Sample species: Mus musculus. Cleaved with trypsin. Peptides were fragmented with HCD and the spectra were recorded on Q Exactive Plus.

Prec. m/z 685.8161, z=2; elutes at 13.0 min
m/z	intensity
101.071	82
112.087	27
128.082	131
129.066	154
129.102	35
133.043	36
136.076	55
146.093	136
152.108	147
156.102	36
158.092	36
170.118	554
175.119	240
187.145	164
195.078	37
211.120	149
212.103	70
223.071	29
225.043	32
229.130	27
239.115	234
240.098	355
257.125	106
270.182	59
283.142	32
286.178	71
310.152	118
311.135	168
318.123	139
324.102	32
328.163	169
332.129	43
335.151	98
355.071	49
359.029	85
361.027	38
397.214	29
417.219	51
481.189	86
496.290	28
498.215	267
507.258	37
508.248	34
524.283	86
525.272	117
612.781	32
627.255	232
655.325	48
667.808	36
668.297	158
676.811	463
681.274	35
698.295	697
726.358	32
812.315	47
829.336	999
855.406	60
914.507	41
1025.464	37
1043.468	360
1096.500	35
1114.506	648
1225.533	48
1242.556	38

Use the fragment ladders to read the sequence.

Precursor (2+) at m/z 685.8161: neutral mass 1369.618 Da.

The y-ion series, read from the C-terminus, with a start of 19.018 (water plus a proton):
y1 175.119: +156.101 = R
y2 335.151: +160.032 = C(+57.02)
y3 498.215: +163.064 = Y
y4 627.255: +129.040 = E
y5 698.295: +71.040 = A
y6 829.336: +131.041 = M
y ion 1043.468: +214.132 = a gap, perhaps L/I + T
y ion 1114.506: +71.038 = A
y ion 1242.556: +128.050 = Q
Delta (MH+ - last y): 128.07 = Q

b ions, from the N-terminus, starting at a proton (1.007):
b2 257.125: +256.118 = possibly Q + Q
b3 328.163: +71.038 = A

These steps get as far as QQA[gap 214.132]MAEYC(cam)R, leaving the gaps open.

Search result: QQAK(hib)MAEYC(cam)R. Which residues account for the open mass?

214.132 Da is K(hib), whose residues add up to 214.132.
The whole peptide comes to 1369.612 Da, against 1369.618 measured.

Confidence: 90%
Marked peaks: 175.119 y1, 335.151 y2, 498.215 y3, 627.255 y4, 698.295 y5, 829.336 y6, 1043.468 y7, 1114.506 y8, 1242.556 y9, 257.125 b2, 328.163 b3, 158.092 y1-NH3, 318.123 y2-NH3, 481.189 y3-NH3, 681.274 y5-NH3, 812.315 y6-NH3, 1025.464 y7-H2O, 1096.500 y8-H2O, 1225.533 y9-NH3, 612.781 y9-H2O^2, 239.115 b2-H2O, 240.098 b2-NH3, 310.152 b3-H2O, 311.135 b3-NH3, 524.283 b4-H2O, 525.272 b4-NH3, 655.325 b5-H2O, 726.358 b6-H2O, 855.406 b7-H2O, 101.071 a1, 229.130 a2, 676.811 precursor-H2O^2, 286.178 internal AK(hib), 324.102 internal YC(cam), 332.129 internal MAE, 417.219 internal AK(hib)M, 112.087 R-NH3 immonium, 133.043 C(cam) immonium, 136.076 Y immonium